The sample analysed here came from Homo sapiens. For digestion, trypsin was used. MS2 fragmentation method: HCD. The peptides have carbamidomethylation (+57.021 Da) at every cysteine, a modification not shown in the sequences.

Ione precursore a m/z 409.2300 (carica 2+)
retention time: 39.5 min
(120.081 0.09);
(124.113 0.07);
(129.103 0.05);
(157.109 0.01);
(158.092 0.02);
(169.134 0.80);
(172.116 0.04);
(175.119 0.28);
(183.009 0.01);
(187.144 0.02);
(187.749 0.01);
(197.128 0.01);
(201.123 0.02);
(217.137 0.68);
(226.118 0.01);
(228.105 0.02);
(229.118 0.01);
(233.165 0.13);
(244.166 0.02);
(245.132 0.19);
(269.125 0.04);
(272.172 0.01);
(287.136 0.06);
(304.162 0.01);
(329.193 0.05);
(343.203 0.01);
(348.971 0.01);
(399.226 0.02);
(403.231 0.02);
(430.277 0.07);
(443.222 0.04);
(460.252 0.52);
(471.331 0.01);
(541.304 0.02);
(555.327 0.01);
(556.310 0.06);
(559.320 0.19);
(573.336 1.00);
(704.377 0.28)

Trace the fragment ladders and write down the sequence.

Precursor neutral mass is 816.445 Da (m/z 409.2300, charge state 2+).

The y series is read from the C-terminus and starts from water plus a proton (19.018):
y1 175.119: +156.101 = R
y2 304.162: +129.043 = E
y3 403.231: +99.069 = V
y4 460.252: +57.021 = G
y5 573.336: +113.084 = L/I
y6 704.377: +131.041 = M
MH+ - last y ion: 113.08 = L/I

The matching peptide is IMIGVER; 816.453 Da is its calculated mass. The mass differences alone cannot distinguish L from I.

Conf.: very likely, 90%
Fragment matches: {"157.109": "y1-H2O", "158.092": "y1-NH3", "175.119": "y1", "201.123": "VE-CO internal", "217.137": "a2", "229.118": "VE internal", "245.132": "b2", "287.136": "y2-NH3", "304.162": "y2", "399.226": "IGVE internal", "403.231": "y3", "443.222": "y4-NH3", "460.252": "y4", "555.327": "y5-H2O", "556.310": "y5-NH3", "573.336": "y5", "704.377": "y6"}